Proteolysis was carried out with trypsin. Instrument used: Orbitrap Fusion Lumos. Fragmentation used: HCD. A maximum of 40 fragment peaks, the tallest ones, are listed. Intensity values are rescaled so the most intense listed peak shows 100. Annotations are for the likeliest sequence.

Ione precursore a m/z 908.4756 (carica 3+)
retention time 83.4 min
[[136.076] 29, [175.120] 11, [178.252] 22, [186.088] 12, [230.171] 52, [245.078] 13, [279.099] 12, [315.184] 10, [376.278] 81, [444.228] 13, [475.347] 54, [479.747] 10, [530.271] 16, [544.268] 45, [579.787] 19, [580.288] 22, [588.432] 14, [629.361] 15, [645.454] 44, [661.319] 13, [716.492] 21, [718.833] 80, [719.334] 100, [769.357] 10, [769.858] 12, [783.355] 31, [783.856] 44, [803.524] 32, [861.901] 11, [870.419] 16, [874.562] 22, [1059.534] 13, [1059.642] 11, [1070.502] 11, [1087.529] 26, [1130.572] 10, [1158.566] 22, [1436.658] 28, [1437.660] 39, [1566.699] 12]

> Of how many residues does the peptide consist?
21 residues in total.

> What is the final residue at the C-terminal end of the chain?
Lysine, i.e. K.

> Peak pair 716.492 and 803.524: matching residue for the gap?
The residue matching the gap of 87.032 is serine (S), residue mass 87.032.

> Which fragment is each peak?
* 376.278 = y1 +K[+229.1629]
* 475.347 = y2 +V
* 588.432 = y3 +L
* 645.454 = y4 +G
* 716.492 = y5 +A
* 803.524 = y6 +S
* 874.562 = y7 +A
* 1059.642 = y9 +GQ
* 629.361 = b3 +[+229.1629]-QRD
* 315.184 = b3++
* 444.228 = b5++ +EE
* 479.747 = b6++ +A
* 1087.529 = b7 +E
* 544.268 = b7++
* 1158.566 = b8 +A
* 579.787 = b8++
* 661.319 = b9++ +Y
* 1436.658 = b10 +D
* 718.833 = b10++
* 783.355 = b11++ +E
* 870.419 = b5-NH3
* 1070.502 = b7-NH3
* 1059.534 = a7
* 1130.572 = a8
* 186.088 = internal GQ
* 245.078 = internal DE
* 279.099 = internal YD
* 136.076 = imm Y
* 230.171 = intact tag
* 580.288 = b8++ iso1
* 719.334 = b10++ iso1
* 783.856 = b11++ iso1
* 1437.660 = b10 iso1

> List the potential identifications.
1. [+229.1629]-QRDEEAEAYDEVGQASAGLVK[+229.1629]: 0.99

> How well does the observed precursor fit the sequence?
That is an error of +8.6 ppm, since the calculated m/z is 908.4678.

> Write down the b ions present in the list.
b3, b5, b6, b7, b8, b9, b10 and b11.

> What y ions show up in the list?
y1, y2, y3, y4, y5, y6, y7 and y9.

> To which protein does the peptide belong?
Methyl-accepting chemotaxis sensory transducer (Dhaf_3136, B8G098), residues 343 to 363.